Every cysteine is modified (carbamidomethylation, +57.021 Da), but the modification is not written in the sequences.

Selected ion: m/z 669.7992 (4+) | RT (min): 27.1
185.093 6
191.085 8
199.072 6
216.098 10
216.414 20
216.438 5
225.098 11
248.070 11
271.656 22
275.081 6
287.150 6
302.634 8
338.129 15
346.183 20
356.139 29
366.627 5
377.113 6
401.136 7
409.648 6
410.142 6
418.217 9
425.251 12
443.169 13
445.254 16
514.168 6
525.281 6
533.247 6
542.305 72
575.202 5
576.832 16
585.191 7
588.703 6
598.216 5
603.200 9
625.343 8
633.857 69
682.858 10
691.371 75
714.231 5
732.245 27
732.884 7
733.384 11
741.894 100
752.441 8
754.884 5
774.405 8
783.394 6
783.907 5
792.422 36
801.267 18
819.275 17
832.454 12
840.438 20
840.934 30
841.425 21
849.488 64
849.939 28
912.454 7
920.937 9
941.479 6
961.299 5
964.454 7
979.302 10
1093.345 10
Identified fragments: 346.183 (y3), 445.254 (y4), 542.305 (y5), 271.656 (y5^2), 752.441 (y7), 849.488 (y8), 425.251 (y8^2), 576.832 (y10^2), 633.857 (y11^2), 691.371 (y12^2), 741.894 (y13^2), 792.422 (y14^2), 356.139 (b3), 443.169 (b4), 603.200 (b5), 732.245 (b6), 366.627 (b6^2), 819.275 (b7), 410.142 (b7^2), 979.302 (b8), 1093.345 (b9), 525.281 (y5-NH3), 625.343 (y11-NH3^2), 682.858 (y12-NH3^2), 732.884 (y13-H2O^2), 733.384 (y13-NH3^2), 783.907 (y14-NH3^2), 840.438 (y15-H2O^2), 840.934 (y15-NH3^2), 920.937 (y16-NH3^2), 964.454 (y17-NH3^2), 338.129 (b3-H2O), 585.191 (b5-H2O), 714.231 (b6-H2O), 801.267 (b7-H2O), 401.136 (b7-H2O^2), 961.299 (b8-H2O), 588.703 (b10-H2O^2), 191.085 (a2), 216.098 (internal NT), 225.098 (internal HS), 248.070 (internal SC), 275.081 (internal CN), 377.113 (internal SCE), 418.217 (internal NFR), 514.168 (internal HSCE), 533.247 (internal DNFR)
Leading candidate: SMHSCESCNTTDNFRPPLPVGNR
Match probability: 99%
Mods: only the fixed ones
Chemical formula: C108H170N36O38S3
Monoisotopic mass: 2675.1639 Da
Error: +1.4 ppm
Backbone bonds with an ion: 16 of 22
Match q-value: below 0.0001
From protein: Carbonic anhydrase (EmuJ_000535400, A0A068Y7B2)
Protein positions: 232-254
Protein's organism: Echinococcus multilocularis
Precursor neutral mass: 2675.168 Da

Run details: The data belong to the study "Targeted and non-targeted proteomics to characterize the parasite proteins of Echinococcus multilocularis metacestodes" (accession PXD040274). Derived from Echinococcus multilocularis. Conditions of this sample: material: metacestode vesicle tissue; method: nanoLC C18, Q Exactive, data-dependent label-free. The proteins underwent trypsin digestion. Fragmentation mode: HCD.